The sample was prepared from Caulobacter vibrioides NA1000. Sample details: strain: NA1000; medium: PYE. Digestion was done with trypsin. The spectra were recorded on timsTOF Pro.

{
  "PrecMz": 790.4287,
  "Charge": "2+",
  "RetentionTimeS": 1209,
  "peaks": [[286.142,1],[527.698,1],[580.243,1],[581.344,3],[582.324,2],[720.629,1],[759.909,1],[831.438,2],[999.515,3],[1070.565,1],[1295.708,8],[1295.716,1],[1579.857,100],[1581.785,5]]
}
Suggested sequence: AAAAPKAPAAGLEGATGR
Probability correct: 0.60
Precursor neutral mass: 1578.843 Da
Marked peaks: b7+ at 581.344 | y9+ at 831.438 | y11+ at 999.515 | y12+ at 1070.565 | y14+ at 1295.708 | precursor+ at 1579.857